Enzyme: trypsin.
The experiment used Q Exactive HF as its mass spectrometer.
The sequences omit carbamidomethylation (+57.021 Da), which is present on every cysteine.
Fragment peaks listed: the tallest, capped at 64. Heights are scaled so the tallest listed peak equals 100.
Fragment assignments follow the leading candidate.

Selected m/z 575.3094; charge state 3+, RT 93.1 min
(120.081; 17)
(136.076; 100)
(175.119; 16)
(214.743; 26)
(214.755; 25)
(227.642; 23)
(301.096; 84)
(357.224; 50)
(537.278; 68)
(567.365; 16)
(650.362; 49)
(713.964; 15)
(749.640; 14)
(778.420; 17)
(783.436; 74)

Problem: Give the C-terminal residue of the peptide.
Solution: R, arginine.

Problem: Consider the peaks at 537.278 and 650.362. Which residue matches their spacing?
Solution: The two peaks differ by 113.084; this matches leucine or isoleucine (L/I), residue mass 113.084.

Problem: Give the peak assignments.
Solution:
ion	m/z
imm(Y)	136.076
b7	783.436
y4	537.278
b3	357.224
y5	650.362
b4 2+	227.642
imm(F)	120.081
y6	778.420
b5	567.365
y1	175.119

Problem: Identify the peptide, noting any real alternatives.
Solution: RTVPITDYQLSQFR - 99%

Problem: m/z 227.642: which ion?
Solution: At m/z 227.642 the ion is b4 2+, which denotes the first 4 residues (RTVP), charge 2+.

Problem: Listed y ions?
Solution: y1, y4, y5 and y6.

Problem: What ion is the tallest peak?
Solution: m/z 136.076 is due to imm(Y), that is, the immonium ion of tyrosine.